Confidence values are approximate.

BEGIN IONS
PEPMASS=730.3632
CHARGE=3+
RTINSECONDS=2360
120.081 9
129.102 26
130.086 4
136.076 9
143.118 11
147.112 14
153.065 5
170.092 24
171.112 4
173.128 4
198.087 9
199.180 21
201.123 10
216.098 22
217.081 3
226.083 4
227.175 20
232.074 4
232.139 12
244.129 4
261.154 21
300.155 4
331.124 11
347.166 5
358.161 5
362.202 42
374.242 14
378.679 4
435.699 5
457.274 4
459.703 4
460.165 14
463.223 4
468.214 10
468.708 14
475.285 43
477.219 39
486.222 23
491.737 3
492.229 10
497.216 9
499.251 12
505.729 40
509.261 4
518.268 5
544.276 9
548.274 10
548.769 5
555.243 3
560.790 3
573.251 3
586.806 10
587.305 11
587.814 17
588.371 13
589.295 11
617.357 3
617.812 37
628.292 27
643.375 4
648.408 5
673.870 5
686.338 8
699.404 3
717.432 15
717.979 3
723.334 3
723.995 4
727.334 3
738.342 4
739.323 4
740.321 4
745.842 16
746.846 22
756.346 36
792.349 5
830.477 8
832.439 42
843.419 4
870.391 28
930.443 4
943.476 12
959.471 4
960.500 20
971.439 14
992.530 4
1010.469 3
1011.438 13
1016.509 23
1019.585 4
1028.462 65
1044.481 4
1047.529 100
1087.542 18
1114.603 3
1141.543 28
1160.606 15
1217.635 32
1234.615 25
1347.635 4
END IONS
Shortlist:
- [+42.0106]-QLSEEQNTGISQDEILTNK	0.90
PTMs: acetylation on the N-terminus
Error: +8.3 ppm
Backbone bonds with an ion: 10 of 18
Marked peaks:
m/z 1047.53: y9
m/z 475.29: y4
m/z 362.20: y3
m/z 832.44: y7
m/z 1217.64: y11
m/z 129.10: y1-H2O
m/z 486.22: int. QDEI
m/z 261.15: y2
m/z 960.50: y8
m/z 1160.61: y10
m/z 147.11: y1
m/z 460.17: int. SQDE
m/z 1011.44: b9-H2O
m/z 588.37: y5
m/z 943.48: y8-NH3
m/z 331.12: int. SQD
m/z 358.16: int. DEI
m/z 244.13: y2-NH3
m/z 130.09: y1-NH3
m/z 457.27: y4-H2O
m/z 739.32: b6-H2O
m/z 699.40: y6-H2O

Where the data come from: The specimen is from Homo sapiens. Digestion was done with trypsin. The data were collected using HCD fragmentation.